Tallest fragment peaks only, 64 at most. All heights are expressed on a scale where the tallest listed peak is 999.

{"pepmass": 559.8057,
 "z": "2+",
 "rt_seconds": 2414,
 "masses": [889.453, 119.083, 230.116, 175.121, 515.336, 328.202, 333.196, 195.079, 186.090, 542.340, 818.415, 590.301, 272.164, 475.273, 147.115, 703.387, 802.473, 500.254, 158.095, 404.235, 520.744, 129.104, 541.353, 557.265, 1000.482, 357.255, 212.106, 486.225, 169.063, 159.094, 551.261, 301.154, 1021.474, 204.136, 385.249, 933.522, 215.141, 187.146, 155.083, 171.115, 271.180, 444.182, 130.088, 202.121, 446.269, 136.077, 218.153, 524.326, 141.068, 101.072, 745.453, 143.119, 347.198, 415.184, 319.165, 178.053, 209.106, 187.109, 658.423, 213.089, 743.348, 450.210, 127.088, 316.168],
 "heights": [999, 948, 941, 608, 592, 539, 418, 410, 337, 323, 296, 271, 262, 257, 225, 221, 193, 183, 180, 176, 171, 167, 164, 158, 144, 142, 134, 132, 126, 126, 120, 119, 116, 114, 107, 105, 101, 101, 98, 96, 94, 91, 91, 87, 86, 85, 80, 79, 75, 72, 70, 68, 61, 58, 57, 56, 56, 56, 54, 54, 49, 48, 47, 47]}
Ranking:
  ANMGSVIVEAK | strong, 90%
PTMs: none
Chemical formula: C47H83N13O16S
Calculated mass: 1117.5801 Da
Mass error: +14.9 ppm
Explained intensity: 14%
Bonds covered: 8 of 10
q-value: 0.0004
Order not fixed by the main ion series: A1-N2, V6-I7
Annotated peaks: y1 = 147.115, y2 = 218.153, y3 = 347.198, y4 = 446.269, y6 = 658.423, y7 = 745.453, y8 = 802.473, y9 = 933.522, b2 = 186.090, y1-18 = 129.104, y1-17 = 130.088, b2-17 = 169.063, a2 = 158.095
Probable co-eluting peptide: TQADIDAAWK [z=2] - b2 = 230.116, b3 = 301.154, y2 = 333.196, y3 = 404.235, y4 = 475.273, y5 = 590.301, y6 = 703.387, y7 = 818.415, y8 = 889.453

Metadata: Recorded for this sample: material: bacterial cells; medium: meat simulation medium; time: exponential growth phase. Proteolytic enzyme: trypsin. Mass spectrometer: Q Exactive HF-X. Fragmentation method: HCD.